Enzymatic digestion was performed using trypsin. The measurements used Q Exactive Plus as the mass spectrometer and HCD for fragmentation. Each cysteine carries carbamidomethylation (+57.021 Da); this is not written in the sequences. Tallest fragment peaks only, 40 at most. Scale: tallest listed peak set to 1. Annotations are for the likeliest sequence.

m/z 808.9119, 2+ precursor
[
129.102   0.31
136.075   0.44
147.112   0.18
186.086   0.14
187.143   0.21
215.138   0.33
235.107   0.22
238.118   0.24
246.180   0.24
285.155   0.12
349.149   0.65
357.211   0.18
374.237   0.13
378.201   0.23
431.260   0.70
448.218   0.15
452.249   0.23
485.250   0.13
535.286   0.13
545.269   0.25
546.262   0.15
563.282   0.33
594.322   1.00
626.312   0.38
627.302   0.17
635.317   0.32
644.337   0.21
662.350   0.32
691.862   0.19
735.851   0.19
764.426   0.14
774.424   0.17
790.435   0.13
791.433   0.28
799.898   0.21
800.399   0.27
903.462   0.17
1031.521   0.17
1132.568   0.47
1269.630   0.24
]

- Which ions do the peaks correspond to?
  147.112 = y1 +K | 774.424 = y6 | 903.462 = y7 +E | 1031.521 = y8 +Q | 1132.568 = y9 +T | 1269.630 = y10 +H | 635.317 = y10²⁺ | 691.862 = y11²⁺ +I | 235.107 = b2 +YA | 485.250 = b4 +IH | 735.851 = b12²⁺ | 129.102 = y1-H2O | 357.211 = y3-H2O | 626.312 = y10-H2O²⁺ | 799.898 = precursor-H2O²⁺ | 800.399 = precursor-NH3²⁺ | 136.075 = immonium Y

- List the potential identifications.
  YAIHTQEGWRLDK
Probability: 0.99